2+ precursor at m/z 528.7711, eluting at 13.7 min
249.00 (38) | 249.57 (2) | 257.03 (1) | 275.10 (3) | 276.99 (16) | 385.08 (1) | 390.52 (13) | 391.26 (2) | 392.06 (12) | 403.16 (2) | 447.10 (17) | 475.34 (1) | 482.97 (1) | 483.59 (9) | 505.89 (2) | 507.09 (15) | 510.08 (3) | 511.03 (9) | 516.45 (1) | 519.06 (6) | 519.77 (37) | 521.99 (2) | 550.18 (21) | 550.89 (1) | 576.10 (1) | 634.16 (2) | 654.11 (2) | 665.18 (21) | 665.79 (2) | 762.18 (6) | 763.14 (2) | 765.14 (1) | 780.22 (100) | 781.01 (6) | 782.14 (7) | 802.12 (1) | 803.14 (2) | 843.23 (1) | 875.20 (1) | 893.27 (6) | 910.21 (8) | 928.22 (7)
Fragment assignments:
  275.10 y2+
  403.16 y3+
  550.18 y4+
  665.18 y5+
  780.22 y6+
  390.52 y6++
  447.10 y7++
  276.99 b2+
  392.06 b3+
  507.09 b4+
  654.11 b5+
  782.14 b6+
  910.21 b7+
  762.18 y6-H2O+
  249.00 a2+
  519.77 prec-H2O++
  763.14 y6-H2O+ M+1
Peptide: YLDDFQKK
Conf.: confident
Theoretical neutral mass: 1055.5288 Da | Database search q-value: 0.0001 | Taxon: Homo sapiens

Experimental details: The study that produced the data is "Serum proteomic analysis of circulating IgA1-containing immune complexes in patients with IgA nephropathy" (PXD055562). Origin (species): Homo sapiens. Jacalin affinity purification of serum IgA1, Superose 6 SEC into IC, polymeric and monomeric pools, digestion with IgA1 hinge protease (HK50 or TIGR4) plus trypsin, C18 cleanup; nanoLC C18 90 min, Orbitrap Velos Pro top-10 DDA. enzyme=trypsin. Measured on LTQ Orbitrap Velos. Fragment m/z values are accurate only to about 0.5.